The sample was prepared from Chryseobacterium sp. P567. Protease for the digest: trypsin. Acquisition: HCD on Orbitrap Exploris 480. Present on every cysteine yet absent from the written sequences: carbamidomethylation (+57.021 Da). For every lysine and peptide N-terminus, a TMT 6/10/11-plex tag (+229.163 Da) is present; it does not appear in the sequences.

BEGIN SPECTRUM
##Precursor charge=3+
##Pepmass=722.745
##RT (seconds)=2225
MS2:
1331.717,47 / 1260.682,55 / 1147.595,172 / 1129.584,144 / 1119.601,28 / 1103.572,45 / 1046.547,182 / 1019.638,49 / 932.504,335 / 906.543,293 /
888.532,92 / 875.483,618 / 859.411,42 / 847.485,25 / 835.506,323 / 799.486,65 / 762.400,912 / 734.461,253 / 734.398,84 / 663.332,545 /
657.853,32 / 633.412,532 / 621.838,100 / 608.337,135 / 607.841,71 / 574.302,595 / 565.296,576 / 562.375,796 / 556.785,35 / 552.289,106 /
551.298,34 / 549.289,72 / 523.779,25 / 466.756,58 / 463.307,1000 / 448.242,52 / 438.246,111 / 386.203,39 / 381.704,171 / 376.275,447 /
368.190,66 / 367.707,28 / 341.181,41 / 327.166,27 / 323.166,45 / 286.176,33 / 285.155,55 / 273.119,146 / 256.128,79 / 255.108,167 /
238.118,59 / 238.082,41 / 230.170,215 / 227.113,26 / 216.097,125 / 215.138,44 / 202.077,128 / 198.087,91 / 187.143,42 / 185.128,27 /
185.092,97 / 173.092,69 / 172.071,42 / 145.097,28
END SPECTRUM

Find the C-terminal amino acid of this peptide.
K (lysine).

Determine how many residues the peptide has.
17 residues long.

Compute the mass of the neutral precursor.
That works out to 2165.213 Da: (m/z − 1.00728) × 3.

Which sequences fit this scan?
- SMTNVLGNTLATTAVSK, probability 0.99

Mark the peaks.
{"463.307": "y2", "762.400": "b5", "562.375": "y3", "875.483": "b6", "663.332": "b4", "633.412": "y4", "376.275": "y1", "932.504": "b7", "835.506": "y6", "906.543": "y7", "734.461": "y5", "230.170": "cleaved tag", "1046.547": "b8", "1147.595": "b9", "255.108": "int. GNT-H2O", "273.119": "int. GNT", "1129.584": "b9-H2O", "216.097": "int. TN", "888.532": "y7-H2O", "198.087": "int. TN-H2O", "549.289": "b3", "173.092": "int. AT", "1260.682": "b10", "285.155": "int. LGN", "448.242": "b2", "1331.717": "b11", "215.138": "int. TL", "187.143": "int. TL-CO", "172.071": "int. GN", "386.203": "int. LGNT", "286.176": "int. TLA", "145.097": "int. AT-CO", "1119.601": "a9", "185.128": "int. LA", "847.485": "a6"}

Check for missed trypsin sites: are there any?
Missed cleavages: none.

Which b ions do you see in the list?
b2, b3, b4, b5, b6, b7, b8, b9, b10 and b11.

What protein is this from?
Cation:dicarboxylase symporter family transporter (EU348_04805, A0A411DJG8, Chryseobacterium indologenes), residues 388 to 404.